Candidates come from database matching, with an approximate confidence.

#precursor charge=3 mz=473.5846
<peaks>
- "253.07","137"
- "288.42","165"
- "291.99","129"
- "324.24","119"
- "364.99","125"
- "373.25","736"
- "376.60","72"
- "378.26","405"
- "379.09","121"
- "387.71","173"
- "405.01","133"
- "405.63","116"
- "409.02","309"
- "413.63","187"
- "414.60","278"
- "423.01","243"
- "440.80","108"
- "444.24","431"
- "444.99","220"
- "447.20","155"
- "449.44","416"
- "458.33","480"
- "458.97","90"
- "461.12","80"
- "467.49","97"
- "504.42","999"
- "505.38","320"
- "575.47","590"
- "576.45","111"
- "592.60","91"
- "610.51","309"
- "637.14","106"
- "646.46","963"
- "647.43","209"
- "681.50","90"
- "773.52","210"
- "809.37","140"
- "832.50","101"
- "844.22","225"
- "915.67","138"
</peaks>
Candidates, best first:
1. TQ(deam)HEIYAAPFLK, 0.70
Observed mass: 1417.732 Da
Annotation:
<peaks>
- "253.07","137" ?
- "288.42","165" y5^2+
- "291.99","129" ?
- "324.24","119" ?
- "364.99","125" ?
- "373.25","736" ?
- "376.60","72" ?
- "378.26","405" b6-H2O^2+
- "379.09","121" ?
- "387.71","173" ?
- "405.01","133" ?
- "405.63","116" y7^2+
- "409.02","309" ?
- "413.63","187" ?
- "414.60","278" ?
- "423.01","243" b7^2+
- "440.80","108" ?
- "444.24","431" ?
- "444.99","220" ?
- "447.20","155" ?
- "449.44","416" b8-H2O^2+
- "458.33","480" b8^2+
- "458.97","90" ?
- "461.12","80" ?
- "467.49","97" ?
- "504.42","999" y4
- "505.38","320" y4 isotope
- "575.47","590" y5
- "576.45","111" y5 isotope
- "592.60","91" ?
- "610.51","309" b5
- "637.14","106" b11^2+
- "646.46","963" y6
- "647.43","209" y6 isotope
- "681.50","90" ?
- "773.52","210" b6
- "809.37","140" y7
- "832.50","101" ?
- "844.22","225" ?
- "915.67","138" b8
</peaks>

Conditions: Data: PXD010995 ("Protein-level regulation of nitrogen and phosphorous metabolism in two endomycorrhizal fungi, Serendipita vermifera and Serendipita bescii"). Species: Serendipita vermifera MAFF 305830. Sample conditions: method: 2D LC-MS/MS, LTQ Orbitrap. Digestion of the proteins employed trypsin. Fragment m/z values are accurate only to about 0.5.